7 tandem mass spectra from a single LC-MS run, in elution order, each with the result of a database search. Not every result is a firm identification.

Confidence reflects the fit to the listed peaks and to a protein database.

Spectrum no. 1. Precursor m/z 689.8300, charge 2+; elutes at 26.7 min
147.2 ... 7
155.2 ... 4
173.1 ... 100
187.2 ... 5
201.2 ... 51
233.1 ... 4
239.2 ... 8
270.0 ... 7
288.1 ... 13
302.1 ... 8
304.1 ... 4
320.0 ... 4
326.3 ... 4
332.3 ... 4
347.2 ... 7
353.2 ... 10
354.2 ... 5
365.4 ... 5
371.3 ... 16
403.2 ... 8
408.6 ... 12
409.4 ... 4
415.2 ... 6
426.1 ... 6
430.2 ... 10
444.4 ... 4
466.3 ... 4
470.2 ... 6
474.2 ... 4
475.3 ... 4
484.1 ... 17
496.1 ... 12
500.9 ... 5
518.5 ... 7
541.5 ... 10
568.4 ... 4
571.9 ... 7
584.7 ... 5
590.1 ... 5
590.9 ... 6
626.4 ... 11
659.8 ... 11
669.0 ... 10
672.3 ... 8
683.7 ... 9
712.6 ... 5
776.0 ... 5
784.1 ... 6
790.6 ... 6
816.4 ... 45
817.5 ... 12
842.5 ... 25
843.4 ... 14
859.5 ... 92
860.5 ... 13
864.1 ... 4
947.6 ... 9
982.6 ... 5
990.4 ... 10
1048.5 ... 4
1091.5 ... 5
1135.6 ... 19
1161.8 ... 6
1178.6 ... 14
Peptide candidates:
  TVSTMPEDK(carb)AEK | 0.80
  TVSTMPEDKAEK(carb) | 0.05
Localization is not certain.
Peak assignments under the best match:
147.2 ... 7 y1+
155.2 ... 4 unknown
173.1 ... 100 a2+
187.2 ... 5 unknown
201.2 ... 51 b2+
233.1 ... 4 unknown
239.2 ... 8 unknown
270.0 ... 7 unknown
288.1 ... 13 b3+
302.1 ... 8 unknown
304.1 ... 4 unknown
320.0 ... 4 unknown
326.3 ... 4 unknown
332.3 ... 4 unknown
347.2 ... 7 y3+
353.2 ... 10 unknown
354.2 ... 5 unknown
365.4 ... 5 unknown
371.3 ... 16 b4-H2O+
403.2 ... 8 unknown
408.6 ... 12 unknown
409.4 ... 4 unknown
415.2 ... 6 unknown
426.1 ... 6 unknown
430.2 ... 10 y7++
444.4 ... 4 unknown
466.3 ... 4 unknown
470.2 ... 6 unknown
474.2 ... 4 unknown
475.3 ... 4 unknown
484.1 ... 17 unknown
496.1 ... 12 y8++
500.9 ... 5 unknown
518.5 ... 7 unknown
541.5 ... 10 unknown
568.4 ... 4 unknown
571.9 ... 7 unknown
584.7 ... 5 unknown
590.1 ... 5 unknown
590.9 ... 6 unknown
626.4 ... 11 unknown
659.8 ... 11 unknown
669.0 ... 10 unknown
672.3 ... 8 unknown
683.7 ... 9 unknown
712.6 ... 5 unknown
776.0 ... 5 unknown
784.1 ... 6 unknown
790.6 ... 6 unknown
816.4 ... 45 unknown
817.5 ... 12 unknown
842.5 ... 25 unknown
843.4 ... 14 unknown
859.5 ... 92 y7+
860.5 ... 13 y7+ isotope
864.1 ... 4 unknown
947.6 ... 9 unknown
982.6 ... 5 unknown
990.4 ... 10 y8+
1048.5 ... 4 unknown
1091.5 ... 5 y9+
1135.6 ... 19 unknown
1161.8 ... 6 unknown
1178.6 ... 14 y10+

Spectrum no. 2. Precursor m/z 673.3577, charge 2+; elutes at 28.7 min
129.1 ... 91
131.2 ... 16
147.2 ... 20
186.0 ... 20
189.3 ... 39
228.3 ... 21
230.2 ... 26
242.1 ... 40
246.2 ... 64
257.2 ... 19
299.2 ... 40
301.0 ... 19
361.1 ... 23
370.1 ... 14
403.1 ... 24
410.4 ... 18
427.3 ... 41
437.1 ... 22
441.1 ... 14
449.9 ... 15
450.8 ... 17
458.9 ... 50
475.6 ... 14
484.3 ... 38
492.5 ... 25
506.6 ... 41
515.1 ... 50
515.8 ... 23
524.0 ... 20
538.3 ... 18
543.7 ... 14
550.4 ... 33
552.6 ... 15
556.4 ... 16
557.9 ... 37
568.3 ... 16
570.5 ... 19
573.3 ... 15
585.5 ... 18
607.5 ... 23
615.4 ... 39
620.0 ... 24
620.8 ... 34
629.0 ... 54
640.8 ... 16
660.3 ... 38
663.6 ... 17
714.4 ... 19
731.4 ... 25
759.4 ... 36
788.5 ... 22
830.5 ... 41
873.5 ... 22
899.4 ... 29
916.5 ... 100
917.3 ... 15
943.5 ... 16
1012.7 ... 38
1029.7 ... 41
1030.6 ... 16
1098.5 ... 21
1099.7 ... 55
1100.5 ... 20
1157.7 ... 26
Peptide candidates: not identified

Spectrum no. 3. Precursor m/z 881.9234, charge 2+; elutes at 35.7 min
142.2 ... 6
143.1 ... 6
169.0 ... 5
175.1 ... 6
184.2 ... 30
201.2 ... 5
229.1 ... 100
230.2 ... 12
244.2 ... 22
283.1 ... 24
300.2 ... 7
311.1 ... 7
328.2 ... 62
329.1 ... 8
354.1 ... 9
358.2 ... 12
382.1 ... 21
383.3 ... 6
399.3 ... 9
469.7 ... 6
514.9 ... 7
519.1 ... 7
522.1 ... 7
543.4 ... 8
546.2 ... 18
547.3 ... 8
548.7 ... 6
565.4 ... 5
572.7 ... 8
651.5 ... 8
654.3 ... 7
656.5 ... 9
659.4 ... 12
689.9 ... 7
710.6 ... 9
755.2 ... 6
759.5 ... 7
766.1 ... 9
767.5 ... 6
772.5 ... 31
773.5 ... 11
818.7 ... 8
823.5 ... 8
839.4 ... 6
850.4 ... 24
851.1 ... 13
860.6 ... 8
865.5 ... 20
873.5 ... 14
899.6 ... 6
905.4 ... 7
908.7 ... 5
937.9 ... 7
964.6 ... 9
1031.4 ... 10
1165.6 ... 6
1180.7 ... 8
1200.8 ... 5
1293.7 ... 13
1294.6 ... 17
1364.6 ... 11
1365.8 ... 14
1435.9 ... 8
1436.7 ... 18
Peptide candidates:
  (cam)-GNVAANDQNYLTSNPK | 0.70
Peak assignments:
142.2 ... 6 unknown
143.1 ... 6 unknown
169.0 ... 5 unknown
175.1 ... 6 unknown
184.2 ... 30 unknown
201.2 ... 5 a2+
229.1 ... 100 b2+
230.2 ... 12 unknown
244.2 ... 22 y2+
283.1 ... 24 unknown
300.2 ... 7 a3+
311.1 ... 7 b3-NH3+
328.2 ... 62 b3+
329.1 ... 8 unknown
354.1 ... 9 unknown
358.2 ... 12 y3+
382.1 ... 21 b4-NH3+
383.3 ... 6 b4-NH3+ isotope
399.3 ... 9 b4+
469.7 ... 6 unknown
514.9 ... 7 unknown
519.1 ... 7 unknown
522.1 ... 7 unknown
543.4 ... 8 unknown
546.2 ... 18 y5+
547.3 ... 8 y5+ isotope
548.7 ... 6 unknown
565.4 ... 5 unknown
572.7 ... 8 unknown
651.5 ... 8 unknown
654.3 ... 7 unknown
656.5 ... 9 unknown
659.4 ... 12 y6+
689.9 ... 7 unknown
710.6 ... 9 unknown
755.2 ... 6 unknown
759.5 ... 7 unknown
766.1 ... 9 unknown
767.5 ... 6 unknown
772.5 ... 31 unknown
773.5 ... 11 unknown
818.7 ... 8 unknown
823.5 ... 8 unknown
839.4 ... 6 unknown
850.4 ... 24 unknown
851.1 ... 13 unknown
860.6 ... 8 unknown
865.5 ... 20 unknown
873.5 ... 14 unknown
899.6 ... 6 unknown
905.4 ... 7 unknown
908.7 ... 5 unknown
937.9 ... 7 unknown
964.6 ... 9 unknown
1031.4 ... 10 unknown
1165.6 ... 6 unknown
1180.7 ... 8 unknown
1200.8 ... 5 unknown
1293.7 ... 13 y11+
1294.6 ... 17 unknown
1364.6 ... 11 y12+
1365.8 ... 14 unknown
1435.9 ... 8 y13+
1436.7 ... 18 unknown

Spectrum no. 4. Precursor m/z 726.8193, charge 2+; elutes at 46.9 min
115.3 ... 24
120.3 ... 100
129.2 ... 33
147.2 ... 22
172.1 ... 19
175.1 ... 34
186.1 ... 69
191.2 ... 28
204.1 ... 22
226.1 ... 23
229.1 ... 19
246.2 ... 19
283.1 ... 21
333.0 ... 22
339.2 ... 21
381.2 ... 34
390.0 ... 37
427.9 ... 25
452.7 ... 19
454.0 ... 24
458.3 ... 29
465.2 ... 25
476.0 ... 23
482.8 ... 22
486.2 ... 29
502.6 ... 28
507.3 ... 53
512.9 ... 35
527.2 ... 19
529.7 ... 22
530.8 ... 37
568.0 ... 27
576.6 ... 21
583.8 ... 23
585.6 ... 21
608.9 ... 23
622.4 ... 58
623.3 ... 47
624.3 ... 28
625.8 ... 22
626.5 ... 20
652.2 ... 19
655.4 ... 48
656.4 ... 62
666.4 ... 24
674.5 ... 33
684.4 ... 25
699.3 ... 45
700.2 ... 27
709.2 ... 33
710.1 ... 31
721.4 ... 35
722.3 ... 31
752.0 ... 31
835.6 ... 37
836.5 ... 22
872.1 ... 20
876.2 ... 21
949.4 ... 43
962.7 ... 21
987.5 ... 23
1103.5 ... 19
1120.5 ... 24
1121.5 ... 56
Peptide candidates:
  (carb)-AAFGNNNVDTC(cam)AR | 0.90
Peak assignments:
115.3 ... 24 b1+
120.3 ... 100 imm(F)
129.2 ... 33 unknown
147.2 ... 22 unknown
172.1 ... 19 unknown
175.1 ... 34 y1+
186.1 ... 69 b2+
191.2 ... 28 unknown
204.1 ... 22 unknown
226.1 ... 23 unknown
229.1 ... 19 unknown
246.2 ... 19 y2+
283.1 ... 21 unknown
333.0 ... 22 b3+
339.2 ... 21 unknown
381.2 ... 34 unknown
390.0 ... 37 b4+
427.9 ... 25 unknown
452.7 ... 19 unknown
454.0 ... 24 unknown
458.3 ... 29 unknown
465.2 ... 25 unknown
476.0 ... 23 unknown
482.8 ... 22 unknown
486.2 ... 29 b5-H2O+
502.6 ... 28 unknown
507.3 ... 53 y4+
512.9 ... 35 unknown
527.2 ... 19 unknown
529.7 ... 22 unknown
530.8 ... 37 unknown
568.0 ... 27 unknown
576.6 ... 21 unknown
583.8 ... 23 unknown
585.6 ... 21 unknown
608.9 ... 23 unknown
622.4 ... 58 y5+
623.3 ... 47 unknown
624.3 ... 28 unknown
625.8 ... 22 unknown
626.5 ... 20 unknown
652.2 ... 19 unknown
655.4 ... 48 unknown
656.4 ... 62 unknown
666.4 ... 24 unknown
674.5 ... 33 unknown
684.4 ... 25 unknown
699.3 ... 45 unknown
700.2 ... 27 unknown
709.2 ... 33 unknown
710.1 ... 31 unknown
721.4 ... 35 y6+
722.3 ... 31 unknown
752.0 ... 31 unknown
835.6 ... 37 y7+
836.5 ... 22 y7+ isotope
872.1 ... 20 unknown
876.2 ... 21 unknown
949.4 ... 43 y8+
962.7 ... 21 unknown
987.5 ... 23 unknown
1103.5 ... 19 y10-NH3+
1120.5 ... 24 y10+
1121.5 ... 56 unknown

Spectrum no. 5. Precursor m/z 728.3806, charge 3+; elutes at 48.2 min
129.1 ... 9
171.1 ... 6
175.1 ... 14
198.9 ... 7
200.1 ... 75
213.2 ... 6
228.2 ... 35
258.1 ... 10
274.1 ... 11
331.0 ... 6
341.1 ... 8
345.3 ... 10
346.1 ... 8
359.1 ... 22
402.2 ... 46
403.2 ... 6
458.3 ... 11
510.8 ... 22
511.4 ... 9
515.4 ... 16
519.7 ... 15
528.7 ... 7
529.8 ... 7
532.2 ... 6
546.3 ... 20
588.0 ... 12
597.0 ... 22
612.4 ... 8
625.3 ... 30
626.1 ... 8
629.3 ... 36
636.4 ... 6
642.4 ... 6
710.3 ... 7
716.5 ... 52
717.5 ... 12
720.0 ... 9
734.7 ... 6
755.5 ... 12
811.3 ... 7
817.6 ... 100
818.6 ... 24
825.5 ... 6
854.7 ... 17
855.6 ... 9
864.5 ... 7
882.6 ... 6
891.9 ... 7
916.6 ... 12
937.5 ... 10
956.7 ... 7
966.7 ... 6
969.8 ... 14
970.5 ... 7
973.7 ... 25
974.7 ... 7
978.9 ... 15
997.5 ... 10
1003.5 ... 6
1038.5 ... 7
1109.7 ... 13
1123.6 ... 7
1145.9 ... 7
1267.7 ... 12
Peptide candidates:
  (cam)-AVMVVHNETATGVTSNIGAVR | 0.65
Peak assignments:
129.1 ... 9 b1+
171.1 ... 6 unknown
175.1 ... 14 y1+
198.9 ... 7 unknown
200.1 ... 75 a2+
213.2 ... 6 unknown
228.2 ... 35 b2+
258.1 ... 10 y5++
274.1 ... 11 y2+
331.0 ... 6 unknown
341.1 ... 8 b3-H2O+
345.3 ... 10 y3+
346.1 ... 8 unknown
359.1 ... 22 b3+
402.2 ... 46 y4+
403.2 ... 6 y4+ isotope
458.3 ... 11 b4+
510.8 ... 22 unknown
511.4 ... 9 unknown
515.4 ... 16 y5+
519.7 ... 15 b9++
528.7 ... 7 unknown
529.8 ... 7 unknown
532.2 ... 6 unknown
546.3 ... 20 b10-H2O++
588.0 ... 12 unknown
597.0 ... 22 b11-H2O++
612.4 ... 8 y6-NH3+
625.3 ... 30 b12-H2O++
626.1 ... 8 unknown
629.3 ... 36 y6+
636.4 ... 6 unknown
642.4 ... 6 unknown
710.3 ... 7 unknown
716.5 ... 52 y7+
717.5 ... 12 y7+ isotope
720.0 ... 9 unknown
734.7 ... 6 b14++
755.5 ... 12 unknown
811.3 ... 7 unknown
817.6 ... 100 y8+
818.6 ... 24 y8+ isotope
825.5 ... 6 unknown
854.7 ... 17 y17-H2O++
855.6 ... 9 unknown
864.5 ... 7 unknown
882.6 ... 6 b17-H2O++
891.9 ... 7 unknown
916.6 ... 12 y9+
937.5 ... 10 b8+
956.7 ... 7 unknown
966.7 ... 6 unknown
969.8 ... 14 unknown
970.5 ... 7 unknown
973.7 ... 25 y10+
974.7 ... 7 y10+ isotope
978.9 ... 15 y19++
997.5 ... 10 unknown
1003.5 ... 6 unknown
1038.5 ... 7 b9+
1109.7 ... 13 b10+
1123.6 ... 7 unknown
1145.9 ... 7 unknown
1267.7 ... 12 b12+

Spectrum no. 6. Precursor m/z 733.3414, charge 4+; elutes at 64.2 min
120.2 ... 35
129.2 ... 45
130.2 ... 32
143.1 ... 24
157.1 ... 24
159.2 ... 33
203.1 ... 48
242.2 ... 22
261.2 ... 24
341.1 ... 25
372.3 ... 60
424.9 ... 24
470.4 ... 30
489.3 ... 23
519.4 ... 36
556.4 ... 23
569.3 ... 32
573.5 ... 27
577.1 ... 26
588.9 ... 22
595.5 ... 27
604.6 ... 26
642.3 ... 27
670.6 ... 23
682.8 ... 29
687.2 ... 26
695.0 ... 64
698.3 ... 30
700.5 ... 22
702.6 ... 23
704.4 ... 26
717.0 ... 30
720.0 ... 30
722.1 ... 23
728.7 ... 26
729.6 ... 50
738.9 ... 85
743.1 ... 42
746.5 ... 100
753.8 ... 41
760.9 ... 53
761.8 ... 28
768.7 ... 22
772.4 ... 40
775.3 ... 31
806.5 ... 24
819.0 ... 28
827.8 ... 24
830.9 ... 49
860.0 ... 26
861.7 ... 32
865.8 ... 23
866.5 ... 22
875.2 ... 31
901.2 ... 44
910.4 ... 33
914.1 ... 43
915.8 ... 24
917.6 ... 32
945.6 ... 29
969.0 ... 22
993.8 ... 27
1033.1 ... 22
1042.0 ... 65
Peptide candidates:
  SDDNWVMPGKNYDSNNFSDLKQINK as its M+1 isotope | 0.50
  SDDNWVMPGKN(deam)YDSNNFSDLKQINK | 0.10
Peak assignments under the best match:
120.2 ... 35 imm(F)
129.2 ... 45 unknown
130.2 ... 32 unknown
143.1 ... 24 unknown
157.1 ... 24 unknown
159.2 ... 33 imm(W)
203.1 ... 48 b2+
242.2 ... 22 unknown
261.2 ... 24 y2+
341.1 ... 25 unknown
372.3 ... 60 y6++
424.9 ... 24 unknown
470.4 ... 30 unknown
489.3 ... 23 unknown
519.4 ... 36 unknown
556.4 ... 23 unknown
569.3 ... 32 unknown
573.5 ... 27 unknown
577.1 ... 26 unknown
588.9 ... 22 unknown
595.5 ... 27 unknown
604.6 ... 26 unknown
642.3 ... 27 unknown
670.6 ... 23 unknown
682.8 ... 29 unknown
687.2 ... 26 unknown
695.0 ... 64 y18+++
698.3 ... 30 unknown
700.5 ... 22 unknown
702.6 ... 23 unknown
704.4 ... 26 b12++ or y12++
717.0 ... 30 unknown
720.0 ... 30 unknown
722.1 ... 23 unknown
728.7 ... 26 p-H2O++++
729.6 ... 50 unknown
738.9 ... 85 unknown
743.1 ... 42 unknown
746.5 ... 100 unknown
753.8 ... 41 unknown
760.9 ... 53 unknown
761.8 ... 28 unknown
768.7 ... 22 unknown
772.4 ... 40 unknown
775.3 ... 31 unknown
806.5 ... 24 unknown
819.0 ... 28 unknown
827.8 ... 24 unknown
830.9 ... 49 unknown
860.0 ... 26 unknown
861.7 ... 32 unknown
865.8 ... 23 unknown
866.5 ... 22 unknown
875.2 ... 31 unknown
901.2 ... 44 unknown
910.4 ... 33 unknown
914.1 ... 43 unknown
915.8 ... 24 unknown
917.6 ... 32 unknown
945.6 ... 29 y8+
969.0 ... 22 unknown
993.8 ... 27 unknown
1033.1 ... 22 unknown
1042.0 ... 65 y18++

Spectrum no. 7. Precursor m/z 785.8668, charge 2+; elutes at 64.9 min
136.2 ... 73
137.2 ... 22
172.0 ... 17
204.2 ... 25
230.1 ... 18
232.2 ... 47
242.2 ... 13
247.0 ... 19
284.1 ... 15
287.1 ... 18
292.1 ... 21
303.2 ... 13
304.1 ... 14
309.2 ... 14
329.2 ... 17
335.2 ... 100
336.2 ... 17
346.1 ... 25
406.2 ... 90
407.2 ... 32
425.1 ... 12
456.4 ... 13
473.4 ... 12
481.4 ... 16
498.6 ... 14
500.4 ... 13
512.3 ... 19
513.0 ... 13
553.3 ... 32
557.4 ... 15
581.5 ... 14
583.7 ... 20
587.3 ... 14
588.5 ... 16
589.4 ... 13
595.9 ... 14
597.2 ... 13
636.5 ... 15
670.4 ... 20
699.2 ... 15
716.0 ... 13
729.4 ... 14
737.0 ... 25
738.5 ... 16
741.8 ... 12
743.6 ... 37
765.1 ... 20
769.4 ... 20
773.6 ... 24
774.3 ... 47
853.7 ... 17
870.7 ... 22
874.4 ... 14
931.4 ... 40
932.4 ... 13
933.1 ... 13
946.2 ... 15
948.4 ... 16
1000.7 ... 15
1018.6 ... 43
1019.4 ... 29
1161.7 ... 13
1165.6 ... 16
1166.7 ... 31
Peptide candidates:
  (carb)-GAYAFSGTGQDQLGR | 0.90
Peak assignments:
136.2 ... 73 imm(Y)
137.2 ... 22 unknown
172.0 ... 17 b2+
204.2 ... 25 unknown
230.1 ... 18 unknown
232.2 ... 47 y2+
242.2 ... 13 unknown
247.0 ... 19 unknown
284.1 ... 15 unknown
287.1 ... 18 unknown
292.1 ... 21 unknown
303.2 ... 13 unknown
304.1 ... 14 unknown
309.2 ... 14 unknown
329.2 ... 17 unknown
335.2 ... 100 b3+
336.2 ... 17 unknown
346.1 ... 25 unknown
406.2 ... 90 b4+
407.2 ... 32 b4+ isotope
425.1 ... 12 unknown
456.4 ... 13 y4-NH3+
473.4 ... 12 y4+
481.4 ... 16 unknown
498.6 ... 14 unknown
500.4 ... 13 unknown
512.3 ... 19 unknown
513.0 ... 13 unknown
553.3 ... 32 b5+
557.4 ... 15 unknown
581.5 ... 14 unknown
583.7 ... 20 unknown
587.3 ... 14 unknown
588.5 ... 16 y5+
589.4 ... 13 unknown
595.9 ... 14 unknown
597.2 ... 13 unknown
636.5 ... 15 unknown
670.4 ... 20 unknown
699.2 ... 15 unknown
716.0 ... 13 unknown
729.4 ... 14 unknown
737.0 ... 25 unknown
738.5 ... 16 unknown
741.8 ... 12 unknown
743.6 ... 37 unknown
765.1 ... 20 unknown
769.4 ... 20 unknown
773.6 ... 24 y7+
774.3 ... 47 unknown
853.7 ... 17 unknown
870.7 ... 22 unknown
874.4 ... 14 y8+
931.4 ... 40 y9+
932.4 ... 13 y9+ isotope
933.1 ... 13 unknown
946.2 ... 15 unknown
948.4 ... 16 unknown
1000.7 ... 15 unknown
1018.6 ... 43 y10+
1019.4 ... 29 unknown
1161.7 ... 13 unknown
1165.6 ... 16 y11+
1166.7 ... 31 unknown

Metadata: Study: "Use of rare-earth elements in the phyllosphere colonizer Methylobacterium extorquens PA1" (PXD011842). Sample source (organism): Methylorubrum extorquens PA1. The sample: strain: PA1; material: bacterial cells. Digested with trypsin. The instrument was Orbitrap Fusion, and the fragmentation method was HCD. Fragment tolerance: 0.5 m/z.